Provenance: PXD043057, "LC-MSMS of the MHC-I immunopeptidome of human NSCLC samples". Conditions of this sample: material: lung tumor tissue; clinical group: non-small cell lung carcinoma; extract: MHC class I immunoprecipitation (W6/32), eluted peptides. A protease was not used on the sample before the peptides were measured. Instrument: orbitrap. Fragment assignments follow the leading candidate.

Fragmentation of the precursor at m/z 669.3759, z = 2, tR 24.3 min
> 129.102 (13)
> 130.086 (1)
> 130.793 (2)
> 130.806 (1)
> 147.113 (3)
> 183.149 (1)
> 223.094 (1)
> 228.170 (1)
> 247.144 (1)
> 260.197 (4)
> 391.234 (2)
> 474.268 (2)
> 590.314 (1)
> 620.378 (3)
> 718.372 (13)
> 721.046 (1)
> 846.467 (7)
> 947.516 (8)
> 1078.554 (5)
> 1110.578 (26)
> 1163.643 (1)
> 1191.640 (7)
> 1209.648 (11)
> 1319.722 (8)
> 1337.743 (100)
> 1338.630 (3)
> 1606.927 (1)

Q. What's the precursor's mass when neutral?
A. The neutral mass is 1336.737 Da, from (m/z − 1.00728) × 2.

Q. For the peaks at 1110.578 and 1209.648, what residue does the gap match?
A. Observed 99.070, residue mass 99.068, matched to valine (V).

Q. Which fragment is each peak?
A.
y1: 147.113
y2: 260.197
y6: 590.314
y8: 718.372
y9: 846.467
y10: 947.516
y11: 1110.578
y12: 1209.648
b2: 228.170
b3: 391.234
b5: 620.378
b11: 1078.554
b12: 1191.640
y1-18: 129.102
y1-17: 130.086
a12: 1163.643
prec: 1337.743

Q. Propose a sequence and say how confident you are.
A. KVYTKGAGSGELK (0.99)

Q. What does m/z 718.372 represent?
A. mz=718.372; ion=y8; description=the last 8 residues (GAGSGELK), charge 1+